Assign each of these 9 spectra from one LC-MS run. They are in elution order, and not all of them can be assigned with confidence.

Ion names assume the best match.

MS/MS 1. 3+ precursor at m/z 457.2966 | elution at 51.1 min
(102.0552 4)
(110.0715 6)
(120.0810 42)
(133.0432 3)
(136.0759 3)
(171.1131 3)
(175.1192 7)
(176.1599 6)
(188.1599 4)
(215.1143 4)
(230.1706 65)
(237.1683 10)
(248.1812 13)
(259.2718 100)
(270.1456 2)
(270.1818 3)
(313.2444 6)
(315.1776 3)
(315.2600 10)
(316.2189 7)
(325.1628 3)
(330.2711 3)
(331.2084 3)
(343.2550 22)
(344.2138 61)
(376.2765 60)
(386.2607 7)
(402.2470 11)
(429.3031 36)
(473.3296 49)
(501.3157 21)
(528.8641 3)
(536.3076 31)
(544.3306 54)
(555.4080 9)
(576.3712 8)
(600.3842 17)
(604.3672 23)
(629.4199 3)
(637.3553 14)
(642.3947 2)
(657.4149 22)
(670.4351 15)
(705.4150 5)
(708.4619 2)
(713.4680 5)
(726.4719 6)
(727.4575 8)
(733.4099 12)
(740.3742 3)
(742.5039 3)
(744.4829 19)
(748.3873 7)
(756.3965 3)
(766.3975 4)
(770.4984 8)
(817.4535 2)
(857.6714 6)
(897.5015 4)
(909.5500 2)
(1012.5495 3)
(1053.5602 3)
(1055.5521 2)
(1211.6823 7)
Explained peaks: 175.1192 y1; 215.1143 y2-NH3; 230.1706 tag ion; 270.1818 int. VVA; 330.2711 a1; 331.2084 y3; 402.2470 y4; 429.3031 b2; 501.3157 y5; 544.3306 b3; 600.3842 y6; 629.4199 a4; 657.4149 b4; 713.4680 y7; 742.5039 a5; 770.4984 b5
Assignment: K(tmt)ADILVVAVGR (confidence 0.99)
Monoisotopic mass: 1368.8656 Da | Matched intensity: 30% | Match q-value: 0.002

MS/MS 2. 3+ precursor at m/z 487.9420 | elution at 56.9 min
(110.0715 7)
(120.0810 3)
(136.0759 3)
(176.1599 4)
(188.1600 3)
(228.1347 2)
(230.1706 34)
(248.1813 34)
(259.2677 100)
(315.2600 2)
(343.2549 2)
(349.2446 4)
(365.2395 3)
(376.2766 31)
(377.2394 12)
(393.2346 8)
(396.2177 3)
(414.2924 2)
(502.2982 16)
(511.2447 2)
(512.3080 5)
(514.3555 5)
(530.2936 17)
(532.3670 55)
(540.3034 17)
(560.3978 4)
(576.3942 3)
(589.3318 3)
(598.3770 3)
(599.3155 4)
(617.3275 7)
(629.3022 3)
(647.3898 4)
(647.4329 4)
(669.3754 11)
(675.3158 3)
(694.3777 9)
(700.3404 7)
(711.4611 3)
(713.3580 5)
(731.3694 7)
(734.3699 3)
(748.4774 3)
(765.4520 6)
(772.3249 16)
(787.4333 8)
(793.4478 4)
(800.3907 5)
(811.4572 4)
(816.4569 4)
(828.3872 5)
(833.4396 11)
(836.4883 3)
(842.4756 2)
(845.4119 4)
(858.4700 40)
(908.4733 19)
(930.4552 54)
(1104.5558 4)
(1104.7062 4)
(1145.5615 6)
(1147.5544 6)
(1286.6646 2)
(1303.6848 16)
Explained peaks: 120.0810 immonium F; 136.0759 immonium Y; 230.1706 tag ion; 349.2446 a1; 376.2766 y1; 377.2394 b1; 512.3080 a2; 514.3555 y3-H2O; 532.3670 y3; 540.3034 b2; 669.3754 y4; 694.3777 b4; 765.4520 a5; 793.4478 b5; 930.4552 b6
Assignment: (tmt)-FYPGVDGVK(tmt) with a sodium ion in place of a proton (+21.982 Da) (unlocalised) (confidence 0.90)

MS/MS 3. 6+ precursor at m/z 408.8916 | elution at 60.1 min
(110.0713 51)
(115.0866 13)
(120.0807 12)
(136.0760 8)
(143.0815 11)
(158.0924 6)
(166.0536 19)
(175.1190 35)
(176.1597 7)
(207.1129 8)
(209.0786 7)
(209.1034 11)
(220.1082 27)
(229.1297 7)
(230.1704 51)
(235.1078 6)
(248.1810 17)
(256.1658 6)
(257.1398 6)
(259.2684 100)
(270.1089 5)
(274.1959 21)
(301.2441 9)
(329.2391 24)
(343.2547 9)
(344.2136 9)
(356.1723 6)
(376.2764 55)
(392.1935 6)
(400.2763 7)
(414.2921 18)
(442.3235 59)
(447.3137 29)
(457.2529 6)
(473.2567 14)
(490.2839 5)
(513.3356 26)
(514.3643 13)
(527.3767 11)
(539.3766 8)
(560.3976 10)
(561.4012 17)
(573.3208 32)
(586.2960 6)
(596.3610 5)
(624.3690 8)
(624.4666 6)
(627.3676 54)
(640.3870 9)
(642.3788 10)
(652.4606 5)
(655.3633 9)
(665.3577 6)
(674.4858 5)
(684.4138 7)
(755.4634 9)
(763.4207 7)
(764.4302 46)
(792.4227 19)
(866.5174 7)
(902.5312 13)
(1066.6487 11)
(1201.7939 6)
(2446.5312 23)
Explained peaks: 110.0713 immonium H; 120.0807 immonium F; 230.1704 tag ion; 344.2136 b1; 376.2764 y1; 473.2567 b2; 513.3356 y2; 624.3690 y3-H2O; 642.3788 y3; 655.3633 b4-CH4SO; 755.4634 y4; 792.4227 b5-CH4SO; 902.5312 y5
Assignment: (tmt)-NEM(ox)VHVPDGIAHFLEHK(tmt) at M+1 (confidence 0.80)

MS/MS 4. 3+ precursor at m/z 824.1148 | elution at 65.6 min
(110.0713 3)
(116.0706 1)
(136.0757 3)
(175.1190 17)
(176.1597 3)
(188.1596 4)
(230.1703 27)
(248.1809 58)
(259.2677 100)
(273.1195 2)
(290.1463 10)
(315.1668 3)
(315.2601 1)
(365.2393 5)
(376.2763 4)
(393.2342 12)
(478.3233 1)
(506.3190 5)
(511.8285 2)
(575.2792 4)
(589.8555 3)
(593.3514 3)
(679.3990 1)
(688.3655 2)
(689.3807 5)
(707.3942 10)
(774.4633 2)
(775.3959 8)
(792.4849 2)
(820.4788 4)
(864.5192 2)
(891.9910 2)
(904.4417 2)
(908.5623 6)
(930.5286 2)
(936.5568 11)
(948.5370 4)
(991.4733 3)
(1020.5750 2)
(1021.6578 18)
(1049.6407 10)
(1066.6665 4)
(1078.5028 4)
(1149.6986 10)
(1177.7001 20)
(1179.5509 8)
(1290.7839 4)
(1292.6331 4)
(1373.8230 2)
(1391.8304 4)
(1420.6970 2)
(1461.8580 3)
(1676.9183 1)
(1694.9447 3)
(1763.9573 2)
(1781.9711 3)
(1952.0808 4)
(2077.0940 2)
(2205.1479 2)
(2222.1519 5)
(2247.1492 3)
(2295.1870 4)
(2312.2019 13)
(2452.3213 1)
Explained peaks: 136.0757 immonium Y; 175.1190 y1; 230.1703 tag ion; 365.2393 a1; 393.2342 b1; 478.3233 a2; 506.3190 b2; 593.3514 b3; 679.3990 a4; 689.3807 b4-H2O; 707.3942 b4; 792.4849 a5; 820.4788 b5; 930.5286 b6-H2O; 948.5370 b6; 2222.1519 b18
Assignment: (tmt)-YISNIQITSSESLGVEDRAR at M+3 (confidence 0.85)
Monoisotopic mass: 2466.2917 Da | Matched intensity: 22% | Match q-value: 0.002

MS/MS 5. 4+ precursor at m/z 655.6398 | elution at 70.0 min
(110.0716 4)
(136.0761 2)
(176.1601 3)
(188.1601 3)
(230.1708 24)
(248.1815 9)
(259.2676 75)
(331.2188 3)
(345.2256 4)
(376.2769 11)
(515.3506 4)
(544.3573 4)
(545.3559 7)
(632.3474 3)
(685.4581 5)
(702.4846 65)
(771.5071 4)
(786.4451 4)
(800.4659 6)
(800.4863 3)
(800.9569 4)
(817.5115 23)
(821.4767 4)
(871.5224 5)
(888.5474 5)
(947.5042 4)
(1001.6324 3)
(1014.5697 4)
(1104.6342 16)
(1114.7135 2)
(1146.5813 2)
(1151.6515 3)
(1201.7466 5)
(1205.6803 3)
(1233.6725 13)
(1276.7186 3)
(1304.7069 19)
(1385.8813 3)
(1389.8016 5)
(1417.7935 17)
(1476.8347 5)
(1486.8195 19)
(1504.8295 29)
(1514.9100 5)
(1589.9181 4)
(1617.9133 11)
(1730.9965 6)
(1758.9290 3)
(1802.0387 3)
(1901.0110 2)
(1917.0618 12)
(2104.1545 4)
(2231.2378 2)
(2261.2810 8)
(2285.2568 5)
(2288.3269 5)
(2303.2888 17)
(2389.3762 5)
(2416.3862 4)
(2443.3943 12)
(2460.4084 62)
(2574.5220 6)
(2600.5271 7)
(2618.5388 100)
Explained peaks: 230.1708 tag ion; 331.2188 b1; 376.2769 y1; 515.3506 y2-NH3; 632.3474 b4; 685.4581 y4-NH3; 702.4846 y4; 800.4863 y5-NH3; 817.5115 y5; 871.5224 y6-NH3; 888.5474 y6; 1001.6324 y7; 1104.6342 b6; 1114.7135 y8; 1201.7466 y9; 1205.6803 a7; 1233.6725 b7; 1276.7186 a8; 1304.7069 b8; 1385.8813 y11; 1389.8016 a9; 1417.7935 b9; 1476.8347 a10; 1486.8195 b10-H2O; 1504.8295 b10; 1514.9100 y12; 1589.9181 a11; 1617.9133 b11; 1730.9965 b12; 1802.0387 b13; 1917.0618 b14; 2288.3269 y17; 2618.5388 precursor
Assignment: (tmt)-TTAEK(tmt)DEALSLIAN(deam)GLRK(tmt) at M+1 (confidence 0.90)
Monoisotopic mass: 2617.5259 Da | Matched intensity: 61%

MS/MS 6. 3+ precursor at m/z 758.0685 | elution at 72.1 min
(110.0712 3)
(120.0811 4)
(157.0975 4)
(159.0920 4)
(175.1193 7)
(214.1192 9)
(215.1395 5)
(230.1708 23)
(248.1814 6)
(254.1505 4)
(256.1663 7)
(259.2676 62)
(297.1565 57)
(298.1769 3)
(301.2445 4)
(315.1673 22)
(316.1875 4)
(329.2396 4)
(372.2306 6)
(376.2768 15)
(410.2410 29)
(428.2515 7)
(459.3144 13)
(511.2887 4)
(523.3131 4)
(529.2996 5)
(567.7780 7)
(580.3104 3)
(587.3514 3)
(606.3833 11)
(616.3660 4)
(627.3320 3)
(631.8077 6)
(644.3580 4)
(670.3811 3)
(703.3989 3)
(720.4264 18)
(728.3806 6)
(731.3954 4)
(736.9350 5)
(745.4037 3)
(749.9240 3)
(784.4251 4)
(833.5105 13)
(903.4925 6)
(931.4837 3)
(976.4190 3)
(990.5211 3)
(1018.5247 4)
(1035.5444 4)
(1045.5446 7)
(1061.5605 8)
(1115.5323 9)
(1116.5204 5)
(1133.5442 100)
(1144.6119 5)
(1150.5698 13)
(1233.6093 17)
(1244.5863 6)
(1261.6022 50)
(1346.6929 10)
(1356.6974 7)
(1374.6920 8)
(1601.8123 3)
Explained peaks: 120.0811 immonium F; 159.0920 immonium W; 230.1708 tag ion; 376.2768 y1; 459.3144 y2-CH4SO; 523.3131 y2; 606.3833 y3-CH4SO; 616.3660 a3; 644.3580 b3; 670.3811 y3; 720.4264 y4-CH4SO; 728.3806 b4-NH3; 745.4037 b4; 784.4251 y4; 833.5105 y5-CH4SO; 903.4925 a5; 931.4837 b5; 990.5211 a6; 1018.5247 b6; 1115.5323 b7-H2O; 1116.5204 b7-NH3; 1133.5442 b7; 1233.6093 a8; 1244.5863 b8-NH3; 1261.6022 b8; 1346.6929 a9; 1374.6920 b9; 1601.8123 b11
Assignment: (tmt)-REETWSDQILNFM(ox)K(tmt) at M+1 (confidence 0.99)
Monoisotopic mass: 2270.1771 Da | Matched intensity: 51% | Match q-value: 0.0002

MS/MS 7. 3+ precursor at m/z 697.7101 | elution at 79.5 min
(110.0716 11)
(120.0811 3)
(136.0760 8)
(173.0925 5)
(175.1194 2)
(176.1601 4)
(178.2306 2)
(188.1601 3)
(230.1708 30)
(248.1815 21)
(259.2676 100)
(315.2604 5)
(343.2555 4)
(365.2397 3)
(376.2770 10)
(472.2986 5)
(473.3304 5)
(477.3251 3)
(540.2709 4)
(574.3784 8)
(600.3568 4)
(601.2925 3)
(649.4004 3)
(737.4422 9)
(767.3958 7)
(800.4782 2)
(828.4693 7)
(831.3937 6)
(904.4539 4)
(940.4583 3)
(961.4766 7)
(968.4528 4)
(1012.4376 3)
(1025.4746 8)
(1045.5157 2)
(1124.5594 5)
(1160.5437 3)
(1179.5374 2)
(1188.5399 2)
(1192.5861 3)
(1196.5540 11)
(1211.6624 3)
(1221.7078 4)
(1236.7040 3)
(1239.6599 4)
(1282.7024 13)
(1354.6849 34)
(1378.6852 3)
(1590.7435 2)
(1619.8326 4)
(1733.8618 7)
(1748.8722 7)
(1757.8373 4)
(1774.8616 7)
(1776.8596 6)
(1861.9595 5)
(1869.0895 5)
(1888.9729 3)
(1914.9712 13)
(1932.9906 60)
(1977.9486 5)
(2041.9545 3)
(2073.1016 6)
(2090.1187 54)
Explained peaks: 120.0811 immonium F; 136.0760 immonium Y; 230.1708 tag ion; 315.2604 a1; 343.2555 b1; 376.2770 y1; 472.2986 b2; 477.3251 y2; 574.3784 y3; 600.3568 b3; 737.4422 y4; 800.4782 b5; 1045.5157 y7; 1192.5861 y8; 1354.6849 b10; 1378.6852 y10; 1619.8326 y12; 1748.8722 y13
Assignment: (tmt)-LEQLSVFGNDYPTK(tmt) with a sodium ion in place of a proton (+21.982 Da) (unlocalised) (confidence 0.90)

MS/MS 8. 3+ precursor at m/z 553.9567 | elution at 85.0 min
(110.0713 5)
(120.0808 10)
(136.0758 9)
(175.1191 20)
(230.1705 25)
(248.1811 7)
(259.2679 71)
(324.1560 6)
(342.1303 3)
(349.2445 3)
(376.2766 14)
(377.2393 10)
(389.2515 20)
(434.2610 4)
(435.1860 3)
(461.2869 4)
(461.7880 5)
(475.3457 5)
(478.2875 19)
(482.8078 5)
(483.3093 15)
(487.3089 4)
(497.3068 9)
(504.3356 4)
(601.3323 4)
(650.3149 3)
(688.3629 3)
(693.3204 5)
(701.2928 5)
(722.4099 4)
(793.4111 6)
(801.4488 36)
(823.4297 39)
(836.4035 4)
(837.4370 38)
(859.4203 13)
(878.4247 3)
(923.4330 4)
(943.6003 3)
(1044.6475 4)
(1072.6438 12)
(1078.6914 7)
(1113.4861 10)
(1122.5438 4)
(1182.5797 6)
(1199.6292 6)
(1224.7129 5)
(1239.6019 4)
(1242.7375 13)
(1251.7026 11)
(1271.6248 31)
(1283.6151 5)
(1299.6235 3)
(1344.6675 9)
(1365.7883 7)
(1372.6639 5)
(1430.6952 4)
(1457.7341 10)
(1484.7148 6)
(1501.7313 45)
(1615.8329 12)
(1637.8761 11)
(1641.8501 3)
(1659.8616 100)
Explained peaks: 120.0808 immonium F; 175.1191 y1; 230.1705 tag ion; 349.2445 a1; 377.2393 b1; 389.2515 y3; 435.1860 int. D(na)ISP; 478.2875 b2; 601.3323 y5; 688.3629 y6; 722.4099 b4; 801.4488 y7; 859.4203 b5; 1182.5797 y10; 1271.6248 b9; 1344.6675 a10; 1372.6639 b10; 1659.8616 precursor
Assignment: (tmt)-FTPFDISPDTLR and a sodium ion in place of a proton (+21.982 Da), position not fixed by the fragments (confidence 0.90)

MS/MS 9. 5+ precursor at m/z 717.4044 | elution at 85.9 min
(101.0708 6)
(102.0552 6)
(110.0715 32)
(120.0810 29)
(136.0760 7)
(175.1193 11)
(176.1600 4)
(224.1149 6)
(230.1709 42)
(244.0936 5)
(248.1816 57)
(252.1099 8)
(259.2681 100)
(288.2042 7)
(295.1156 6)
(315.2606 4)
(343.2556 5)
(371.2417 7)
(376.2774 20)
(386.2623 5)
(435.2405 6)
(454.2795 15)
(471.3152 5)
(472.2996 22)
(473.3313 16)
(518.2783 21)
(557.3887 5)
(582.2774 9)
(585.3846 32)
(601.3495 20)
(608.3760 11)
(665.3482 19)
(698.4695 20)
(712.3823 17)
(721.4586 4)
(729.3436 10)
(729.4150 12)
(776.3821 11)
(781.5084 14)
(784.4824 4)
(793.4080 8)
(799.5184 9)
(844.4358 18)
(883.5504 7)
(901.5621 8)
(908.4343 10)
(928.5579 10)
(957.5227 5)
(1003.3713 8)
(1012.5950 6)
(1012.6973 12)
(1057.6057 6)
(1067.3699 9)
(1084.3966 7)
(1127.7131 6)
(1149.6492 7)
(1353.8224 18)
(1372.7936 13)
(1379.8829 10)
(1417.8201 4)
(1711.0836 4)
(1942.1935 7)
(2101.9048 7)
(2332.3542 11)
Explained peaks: 101.0708 immonium Q; 102.0552 immonium E; 120.0810 immonium F; 230.1709 tag ion; 315.2606 a1; 343.2556 b1; 376.2774 y1; 472.2996 b2; 473.3313 y2; 557.3887 a3; 585.3846 b3; 698.4695 b4; 781.5084 b5-H2O; 799.5184 b5; 928.5579 b6; 1012.6973 y5-CH4SO; 1057.6057 b7; 1353.8224 y8-CH4SO; 1417.8201 y8; 1711.0836 y9-CH4SO
Assignment: (tmt)-LELLTEEQFNEMVK(tmt)PEDM(ox)VK(tmt)PK(tmt) at M+3 (confidence 0.80)

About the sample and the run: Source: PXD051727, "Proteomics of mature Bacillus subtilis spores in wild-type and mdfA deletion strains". Species of origin: Bacillus subtilis PY79. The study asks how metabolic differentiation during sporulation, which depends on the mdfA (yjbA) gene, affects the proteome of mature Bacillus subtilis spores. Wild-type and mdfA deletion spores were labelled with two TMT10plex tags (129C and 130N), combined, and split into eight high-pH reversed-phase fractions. Sample details: strain: PY79; material: mature spores; extract: high pH reversed-phase peptide fraction; fraction: 5. Protease used: trypsin. The mass spectrometer used for acquisition was Orbitrap Fusion.